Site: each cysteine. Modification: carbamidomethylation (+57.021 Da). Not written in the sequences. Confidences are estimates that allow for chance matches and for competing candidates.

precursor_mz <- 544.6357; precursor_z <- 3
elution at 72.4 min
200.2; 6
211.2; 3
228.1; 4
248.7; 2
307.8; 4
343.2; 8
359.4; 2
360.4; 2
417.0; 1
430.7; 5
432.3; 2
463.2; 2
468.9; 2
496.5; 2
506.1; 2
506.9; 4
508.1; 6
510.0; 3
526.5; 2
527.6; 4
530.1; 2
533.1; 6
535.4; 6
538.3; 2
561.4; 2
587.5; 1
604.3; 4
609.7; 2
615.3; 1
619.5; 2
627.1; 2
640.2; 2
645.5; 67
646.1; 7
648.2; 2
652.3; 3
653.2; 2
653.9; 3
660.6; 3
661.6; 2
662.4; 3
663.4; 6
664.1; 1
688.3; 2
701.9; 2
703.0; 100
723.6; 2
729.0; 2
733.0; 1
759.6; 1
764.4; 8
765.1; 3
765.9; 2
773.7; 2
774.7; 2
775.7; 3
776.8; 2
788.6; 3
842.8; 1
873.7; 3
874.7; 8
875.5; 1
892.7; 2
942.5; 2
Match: NIDPALNADVLHALR, 0.50; or NLDPALNADVLHALR, 0.50
The I/L forms fit the peaks equally well.
Measured neutral mass: 1630.885 Da
Labelled peaks, assuming the first: a2 at 200.2 | b2 at 228.1 | b3 at 343.2 | y10^2 at 561.4 | y12^2 at 645.5 | y13^2 at 703.0

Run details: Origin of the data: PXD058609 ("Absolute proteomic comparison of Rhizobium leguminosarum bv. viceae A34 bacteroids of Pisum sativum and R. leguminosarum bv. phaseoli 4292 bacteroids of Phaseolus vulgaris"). Conditions of this sample: material: root nodule bacteroids. Cleavage enzyme: trypsin. Instrument: LTQ Orbitrap, CID. Fragment m/z values are accurate only to about 0.5.